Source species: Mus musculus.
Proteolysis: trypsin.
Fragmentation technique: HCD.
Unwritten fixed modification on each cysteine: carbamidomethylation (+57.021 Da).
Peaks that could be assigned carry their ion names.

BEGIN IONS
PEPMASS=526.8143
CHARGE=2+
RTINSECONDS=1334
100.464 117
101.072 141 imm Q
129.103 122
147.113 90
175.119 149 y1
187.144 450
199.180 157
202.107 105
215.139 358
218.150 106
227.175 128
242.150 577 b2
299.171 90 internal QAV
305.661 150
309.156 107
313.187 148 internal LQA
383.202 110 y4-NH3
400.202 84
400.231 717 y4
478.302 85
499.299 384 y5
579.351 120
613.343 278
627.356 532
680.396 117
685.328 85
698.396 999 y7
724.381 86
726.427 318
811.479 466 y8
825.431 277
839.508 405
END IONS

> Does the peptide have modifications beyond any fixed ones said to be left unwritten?
No modification to report.

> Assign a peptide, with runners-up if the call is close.
1. LQLQAVGPAR (confidence 98%)

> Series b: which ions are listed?
b2.

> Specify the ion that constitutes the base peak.
For m/z 698.396, the assignment is y7: the last 7 residues (QAVGPAR), charge 1+.

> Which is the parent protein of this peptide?
Mitochondrial basic amino acids transporter (Slc25a29, Q8BL03), residues 120 to 129.

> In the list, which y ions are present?
y1, y4, y5, y7 and y8.